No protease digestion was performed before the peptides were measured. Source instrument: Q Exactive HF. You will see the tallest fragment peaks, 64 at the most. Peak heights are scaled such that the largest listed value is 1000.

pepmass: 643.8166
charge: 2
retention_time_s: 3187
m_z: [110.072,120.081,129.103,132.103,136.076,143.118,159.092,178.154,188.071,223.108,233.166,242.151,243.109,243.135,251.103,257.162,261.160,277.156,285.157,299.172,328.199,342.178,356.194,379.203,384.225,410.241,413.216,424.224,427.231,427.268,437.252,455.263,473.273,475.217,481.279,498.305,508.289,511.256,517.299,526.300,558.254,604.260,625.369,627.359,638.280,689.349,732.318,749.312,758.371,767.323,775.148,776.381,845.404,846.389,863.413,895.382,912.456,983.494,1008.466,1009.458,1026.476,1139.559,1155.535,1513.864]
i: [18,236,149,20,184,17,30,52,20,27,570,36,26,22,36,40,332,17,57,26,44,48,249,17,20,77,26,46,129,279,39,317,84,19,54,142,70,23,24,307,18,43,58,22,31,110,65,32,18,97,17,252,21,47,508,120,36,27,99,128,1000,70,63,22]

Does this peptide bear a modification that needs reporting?
No, there is none to report.

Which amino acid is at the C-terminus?
Leucine or isoleucine (L/I)

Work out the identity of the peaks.
120.081 (F immonium); 132.103 (y1); 136.076 (Y immonium); 223.108 (internal-YS-CO); 233.166 (a2); 242.151 (y2-H2O); 243.135 (y2-NH3); 251.103 (internal-YS); 261.160 (b2); 277.156 (internal-LY); 424.224 (b3); 511.256 (b4); 517.299 (y4); 689.349 (y6); 758.371 (y7-H2O); 776.381 (y7); 845.404 (y8-H2O); 846.389 (y8-NH3); 863.413 (y8); 1008.466 (y9-H2O); 1009.458 (b9-H2O); 1026.476 (y9); 1139.559 (y10); 1155.535 (b10)

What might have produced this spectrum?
{"FLYSSGDKEQL": "secure, 99%"}

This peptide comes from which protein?
Telomerase reverse transcriptase (TERT, O14746), residues 331 to 341.

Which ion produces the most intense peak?
That's y9 at m/z 1026.476, in other words the last 9 residues (YSSGDKEQL), charge 1+.

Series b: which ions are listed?
b2, b3, b4 and b10.